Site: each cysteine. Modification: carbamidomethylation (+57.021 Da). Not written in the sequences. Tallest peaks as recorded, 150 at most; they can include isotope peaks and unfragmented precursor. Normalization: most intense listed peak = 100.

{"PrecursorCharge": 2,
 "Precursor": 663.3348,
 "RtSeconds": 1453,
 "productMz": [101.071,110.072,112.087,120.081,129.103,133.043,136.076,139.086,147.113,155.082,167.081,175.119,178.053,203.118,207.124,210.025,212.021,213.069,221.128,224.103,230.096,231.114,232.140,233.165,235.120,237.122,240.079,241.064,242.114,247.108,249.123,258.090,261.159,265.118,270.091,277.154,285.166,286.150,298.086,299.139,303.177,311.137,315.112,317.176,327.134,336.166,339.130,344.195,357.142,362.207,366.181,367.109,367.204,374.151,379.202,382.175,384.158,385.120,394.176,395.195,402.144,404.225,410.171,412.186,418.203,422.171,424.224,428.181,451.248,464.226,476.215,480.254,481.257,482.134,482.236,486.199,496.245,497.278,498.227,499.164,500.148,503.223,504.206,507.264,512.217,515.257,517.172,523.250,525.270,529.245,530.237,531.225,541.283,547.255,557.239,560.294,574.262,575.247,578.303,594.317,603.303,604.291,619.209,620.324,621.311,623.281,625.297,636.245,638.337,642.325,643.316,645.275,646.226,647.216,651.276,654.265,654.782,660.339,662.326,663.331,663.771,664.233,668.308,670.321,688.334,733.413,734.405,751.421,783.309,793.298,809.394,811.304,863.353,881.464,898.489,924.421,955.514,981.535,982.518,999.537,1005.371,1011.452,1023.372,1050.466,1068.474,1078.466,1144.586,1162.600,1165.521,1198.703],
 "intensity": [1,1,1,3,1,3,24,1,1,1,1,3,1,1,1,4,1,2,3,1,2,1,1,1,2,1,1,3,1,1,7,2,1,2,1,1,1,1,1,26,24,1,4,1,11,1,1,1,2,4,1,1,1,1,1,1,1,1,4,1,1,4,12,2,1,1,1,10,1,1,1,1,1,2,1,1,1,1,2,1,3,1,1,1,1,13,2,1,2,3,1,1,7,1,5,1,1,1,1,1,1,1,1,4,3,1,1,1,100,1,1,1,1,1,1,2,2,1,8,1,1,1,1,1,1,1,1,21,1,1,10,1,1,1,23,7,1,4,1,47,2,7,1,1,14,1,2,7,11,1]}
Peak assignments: 175.12 (y1) | 232.14 (y2) | 303.18 (y3) | 404.23 (y4) | 541.28 (y5) | 638.34 (y6) | 751.42 (y7) | 898.49 (y8) | 999.54 (y9) | 1162.60 (y10) | 327.13 (b2) | 428.18 (b3) | 575.25 (b4) | 688.33 (b5) | 285.17 (y3-H2O) | 286.15 (y3-NH3) | 620.32 (y6-H2O) | 621.31 (y6-NH3) | 733.41 (y7-H2O) | 881.46 (y8-NH3) | 982.52 (y9-NH3) | 1144.59 (y10-H2O) | 410.17 (b3-H2O) | 557.24 (b4-H2O) | 670.32 (b5-H2O) | 299.14 (a2) | 547.26 (a4) | 660.34 (a5) | 663.33 (prec²⁺) | 207.12 (PH-CO internal) | 221.13 (TF-CO internal) | 231.11 (TF-H2O internal) | 233.17 (FL-CO internal) | 235.12 (PH internal) | 237.12 (YT-CO internal) | 247.11 (YT-H2O internal) | 249.12 (TF internal) | 261.16 (FL internal) | 265.12 (YT internal) | 336.17 (PHT internal) | 344.20 (TFL-H2O internal) | 362.21 (TFL internal) | 394.18 (YTF-H2O internal) | 412.19 (YTF internal) | 464.23 (PHTAG internal) | 525.27 (YTFL internal) | 110.07 (imm. H) | 112.09 (imm. R-NH3) | 120.08 (imm. F) | 136.08 (imm. Y)
Best candidate: YYTFLPHTAGR
Reliability: almost certain
PTMs: none | Chemical formula: C63H88N16O16 | Calculated mass: 1324.6564 Da | Error: -1.0 ppm | Explained intensity: 69% | Bonds covered: 10 of 10 | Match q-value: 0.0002 | Precursor neutral mass: 1324.655 Da | Residues the ladder does not order: none
Probably mixed in: CPGSDFFPDQR (2+), giving 258.09 (b2) | 315.11 (b3) | 402.14 (b4) | 418.20 (y3) | 515.26 (y4) | 517.17 (b5) | 662.33 (y5) | 809.39 (y6) | 811.30 (b7) | 924.42 (y7) | 1011.45 (y8) | 1068.47 (y9) | 1165.52 (y10)

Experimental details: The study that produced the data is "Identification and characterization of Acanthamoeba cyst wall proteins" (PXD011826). The material is from Acanthamoeba castellanii str. Neff. Recorded for this sample: strain: Neff; material: purified mature cyst walls. Cleaved with trypsin.